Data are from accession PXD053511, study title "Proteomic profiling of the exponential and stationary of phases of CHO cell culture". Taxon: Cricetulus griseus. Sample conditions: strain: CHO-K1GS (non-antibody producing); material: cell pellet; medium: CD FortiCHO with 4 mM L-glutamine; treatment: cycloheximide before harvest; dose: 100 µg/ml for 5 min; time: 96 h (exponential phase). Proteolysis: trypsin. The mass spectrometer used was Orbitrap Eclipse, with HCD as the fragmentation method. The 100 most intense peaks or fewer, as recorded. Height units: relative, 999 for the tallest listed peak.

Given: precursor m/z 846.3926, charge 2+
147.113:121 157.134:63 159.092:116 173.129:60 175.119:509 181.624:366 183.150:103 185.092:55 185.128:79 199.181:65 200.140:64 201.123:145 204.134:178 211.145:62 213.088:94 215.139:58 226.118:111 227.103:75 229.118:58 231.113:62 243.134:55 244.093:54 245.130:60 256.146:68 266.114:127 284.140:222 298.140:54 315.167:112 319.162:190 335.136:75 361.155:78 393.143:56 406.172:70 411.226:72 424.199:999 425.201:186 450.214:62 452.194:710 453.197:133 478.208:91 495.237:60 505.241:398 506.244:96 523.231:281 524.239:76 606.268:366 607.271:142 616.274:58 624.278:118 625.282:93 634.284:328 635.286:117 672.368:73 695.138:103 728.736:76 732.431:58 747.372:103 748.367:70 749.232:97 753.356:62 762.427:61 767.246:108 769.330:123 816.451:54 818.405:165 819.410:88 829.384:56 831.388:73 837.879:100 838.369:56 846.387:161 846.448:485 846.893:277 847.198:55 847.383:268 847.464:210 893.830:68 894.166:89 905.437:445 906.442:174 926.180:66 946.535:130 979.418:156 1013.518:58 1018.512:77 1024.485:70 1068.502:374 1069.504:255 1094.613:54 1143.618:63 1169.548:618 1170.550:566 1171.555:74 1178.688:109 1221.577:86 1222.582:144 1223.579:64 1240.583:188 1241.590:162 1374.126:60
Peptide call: [-17.0265]-QGPWATYSAIEWDGK, almost certain, 99%
Mods: cyclisation to pyroglutamate on the N-terminus | Chemical formula: C79H106N18O24 | Calculated mass: 1690.7627 Da | Precursor error: +4.7 ppm
Matched peaks:
147.113  y1
204.134  y2
319.162  y3
505.241  y4
634.284  y5
747.372  y6
818.405  y7
905.437  y8
1068.502  y9
1169.548  y10
1240.583  y11
266.114  b3
452.194  b4
523.231  b5
624.278  b6
616.274  y5-H2O
1222.582  y11-H2O
753.356  y13-H2O++
606.268  b6-H2O
769.330  b7-H2O
424.199  a4
495.237  a5
837.879  p-NH3++
846.387  p++
157.134  int AI-CO
185.128  int AI
215.139  int IE-CO
243.134  int IE
256.146  int PW-CO
284.140  int PW
159.092  immonium W
425.201  a4 M+1
453.197  b4 M+1
506.244  y4 M+1
524.239  b5 M+1
607.271  b6-H2O M+1
625.282  b6 M+1
635.286  y5 M+1
819.410  y7 M+1
846.893  p++ M+1
906.442  y8 M+1
1069.504  y9 M+1
1170.550  y10 M+1
1171.555  y10 M+2
1223.579  y11-H2O M+1
1241.590  y11 M+1